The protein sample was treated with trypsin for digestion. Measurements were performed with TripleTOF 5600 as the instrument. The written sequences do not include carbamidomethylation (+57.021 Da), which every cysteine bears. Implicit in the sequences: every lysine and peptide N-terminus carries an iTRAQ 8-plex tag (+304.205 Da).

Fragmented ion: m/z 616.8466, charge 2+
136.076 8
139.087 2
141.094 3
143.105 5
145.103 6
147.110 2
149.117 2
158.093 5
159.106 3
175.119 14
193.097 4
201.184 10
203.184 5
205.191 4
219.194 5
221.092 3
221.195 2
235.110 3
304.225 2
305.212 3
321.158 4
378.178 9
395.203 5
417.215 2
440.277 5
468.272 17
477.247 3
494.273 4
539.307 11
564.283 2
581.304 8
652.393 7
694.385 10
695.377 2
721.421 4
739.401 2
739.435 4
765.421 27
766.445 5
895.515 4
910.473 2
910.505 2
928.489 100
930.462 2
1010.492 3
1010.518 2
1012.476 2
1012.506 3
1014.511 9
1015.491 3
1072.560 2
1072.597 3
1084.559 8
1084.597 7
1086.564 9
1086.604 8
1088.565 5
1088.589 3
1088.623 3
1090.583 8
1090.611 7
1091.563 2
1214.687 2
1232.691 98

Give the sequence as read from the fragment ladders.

The precursor appears at m/z 616.8466 with charge 2+; its neutral mass is 1231.679 Da.

y series, reading in from the C-terminus, initial value water plus a proton (19.018):
y1 175.119: +156.101 = R
y3 395.203: +220.084 = a gap, perhaps G + Y
y4 494.273: +99.070 = V
y5 581.304: +87.031 = S
y6 694.385: +113.081 = L/I
y7 765.421: +71.036 = A
Gap from the last y ion to MH+: 467.26 = Y with the terminal +304.21

b ions read from the N-terminal end; the starting point is a proton (1.007):
b1 468.272: +467.265 = Y with the terminal +304.21
b2 539.307: +71.035 = A
b3 652.393: +113.086 = L/I
b4 739.435: +87.042 = S
b6 895.515: +156.080 = a gap, perhaps G + V
End of the b ladder to MH+ - H2O: 319.16 = a gap, perhaps R + Y

Given the precursor mass, the b ion at 895.515 and the y ion at 395.203 break bonds that are 57.02 apart: G
Given the precursor mass, the b ion at 895.515 and the y ion at 175.119 break bonds that are 163.06 apart: Y

Peptide: YALSVGYR | calculated mass: 1231.687 Da. These steps cannot tell L from I.

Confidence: very high, 99%
Fragment matches:
1232.691	prec
765.421	y7
468.272	b1
175.119	y1
539.307	b2
694.385	y6
378.178	y3-NH3
581.304	y5
136.076	Y immonium
652.393	b3
158.093	y1-NH3
395.203	y3
440.277	a1
739.435	b4
321.158	y2-NH3
494.273	y4
895.515	b6
721.421	b4-H2O
305.212	cleaved tag
477.247	y4-NH3
564.283	y5-NH3